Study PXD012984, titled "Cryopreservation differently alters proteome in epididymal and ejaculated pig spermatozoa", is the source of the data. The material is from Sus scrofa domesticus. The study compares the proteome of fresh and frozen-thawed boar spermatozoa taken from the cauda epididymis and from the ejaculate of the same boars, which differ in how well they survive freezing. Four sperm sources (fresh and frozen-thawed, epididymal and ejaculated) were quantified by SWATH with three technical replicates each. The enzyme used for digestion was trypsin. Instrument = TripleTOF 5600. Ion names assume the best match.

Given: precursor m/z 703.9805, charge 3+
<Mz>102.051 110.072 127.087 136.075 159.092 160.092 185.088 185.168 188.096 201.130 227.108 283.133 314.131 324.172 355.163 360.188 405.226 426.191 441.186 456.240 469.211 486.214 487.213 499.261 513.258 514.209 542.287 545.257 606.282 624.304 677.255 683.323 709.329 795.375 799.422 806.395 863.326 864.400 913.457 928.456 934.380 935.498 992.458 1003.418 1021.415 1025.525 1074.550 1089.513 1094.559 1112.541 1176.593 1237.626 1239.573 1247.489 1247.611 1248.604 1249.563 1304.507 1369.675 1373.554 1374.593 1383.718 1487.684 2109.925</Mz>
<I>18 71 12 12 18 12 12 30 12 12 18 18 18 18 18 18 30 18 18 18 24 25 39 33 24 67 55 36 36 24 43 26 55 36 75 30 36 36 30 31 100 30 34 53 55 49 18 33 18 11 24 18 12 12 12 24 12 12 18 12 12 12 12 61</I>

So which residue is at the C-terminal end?
Arginine, written R.

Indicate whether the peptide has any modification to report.
Yes; oxidation on M16.

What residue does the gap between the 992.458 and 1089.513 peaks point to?
Taking the difference yields 97.055, in agreement with proline (P), residue mass 97.053.

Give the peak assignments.
606.28 is y4, 360.19 is y5^2 +L, 806.40 is y6 +S, 992.46 is y8 +EG, 1089.51 is y9 +P, 545.26 is y9^2, 624.30 is y11^2 +AS, 514.21 is b4, 677.26 is b5 +Y, 934.38 is b7 +WA, 1021.42 is b8 +S, 1247.49 is b10 +PE, 405.23 is y3-64, 799.42 is y7-64, 928.46 is y8-64, 513.26 is y9-64^2, 1112.54 is y10-64, 1003.42 is b8-18, 1373.55 is b12-18, 2109.93 is parent, 314.13 is SPE internal, 110.07 is Imm-H, 136.08 is Imm-Y, 159.09 is Imm-W

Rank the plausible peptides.
DNFHYWASPEGSLHFM[Oxidation]R
Confidence in the match: 0.99

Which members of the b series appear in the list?
b4, b5, b7, b8 and b10.

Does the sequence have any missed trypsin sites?
Zero missed sites.

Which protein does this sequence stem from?
Calicin (CCIN, F1ST87), residues 158 to 174.

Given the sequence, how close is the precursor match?
Referenced to the computed m/z of 703.9794, the error is +1.6 ppm.